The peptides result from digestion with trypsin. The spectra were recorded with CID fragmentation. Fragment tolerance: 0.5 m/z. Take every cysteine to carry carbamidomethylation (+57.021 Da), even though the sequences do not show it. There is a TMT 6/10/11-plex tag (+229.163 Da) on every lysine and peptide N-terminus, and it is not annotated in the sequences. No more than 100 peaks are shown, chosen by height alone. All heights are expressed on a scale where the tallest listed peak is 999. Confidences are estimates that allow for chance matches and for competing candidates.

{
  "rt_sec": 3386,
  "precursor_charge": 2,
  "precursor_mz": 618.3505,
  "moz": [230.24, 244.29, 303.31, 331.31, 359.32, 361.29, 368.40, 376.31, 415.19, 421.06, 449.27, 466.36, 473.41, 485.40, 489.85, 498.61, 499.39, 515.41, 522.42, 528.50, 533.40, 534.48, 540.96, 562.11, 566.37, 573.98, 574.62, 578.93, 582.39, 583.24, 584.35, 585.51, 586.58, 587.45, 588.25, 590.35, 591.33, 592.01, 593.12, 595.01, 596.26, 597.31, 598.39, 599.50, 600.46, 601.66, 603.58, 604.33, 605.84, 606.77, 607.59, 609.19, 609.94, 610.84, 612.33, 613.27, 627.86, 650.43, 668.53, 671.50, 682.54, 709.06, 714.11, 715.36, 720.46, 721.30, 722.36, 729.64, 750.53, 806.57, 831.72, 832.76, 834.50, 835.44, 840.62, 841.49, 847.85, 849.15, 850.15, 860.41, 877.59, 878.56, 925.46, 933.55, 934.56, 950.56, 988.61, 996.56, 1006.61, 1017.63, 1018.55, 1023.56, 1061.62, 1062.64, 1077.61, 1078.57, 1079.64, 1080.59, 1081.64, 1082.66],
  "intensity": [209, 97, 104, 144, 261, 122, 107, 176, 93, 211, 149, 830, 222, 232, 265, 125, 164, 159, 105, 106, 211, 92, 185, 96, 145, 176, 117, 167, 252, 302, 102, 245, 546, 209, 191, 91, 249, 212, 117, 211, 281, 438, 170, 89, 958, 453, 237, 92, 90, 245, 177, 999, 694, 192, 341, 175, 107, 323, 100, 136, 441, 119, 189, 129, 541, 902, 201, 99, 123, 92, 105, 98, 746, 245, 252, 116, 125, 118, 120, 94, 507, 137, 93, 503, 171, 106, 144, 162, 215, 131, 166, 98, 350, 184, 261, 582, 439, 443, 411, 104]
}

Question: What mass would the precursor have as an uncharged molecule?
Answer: 1234.686 Da, which is the difference m/z − 1.00728 multiplied by 2.

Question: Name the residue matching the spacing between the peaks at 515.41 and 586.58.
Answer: Taking the difference yields 71.17, in agreement with alanine (A), residue mass 71.04.

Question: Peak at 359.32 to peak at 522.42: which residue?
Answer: A residue mass of 163.06, that of tyrosine (Y), matches the observed gap of 163.10.

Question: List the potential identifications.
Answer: EYQALVQR
Confidence in the match: near certain

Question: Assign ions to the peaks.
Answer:
- 303.31: y2
- 331.31: a1
- 359.32: b1
- 515.41: y4
- 522.42: b2
- 586.58: y5
- 587.45: y5+i
- 609.19: p-H2O^2
- 650.43: b3
- 721.30: b4
- 722.36: b4+i
- 834.50: b5
- 835.44: b5+i
- 877.59: y7
- 878.56: y7+i
- 933.55: b6
- 934.56: b6+i
- 1061.62: b7
- 1062.64: b7+i

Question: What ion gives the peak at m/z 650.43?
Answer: m/z 650.43 is b3: the first 3 residues (EYQ), charge 1+.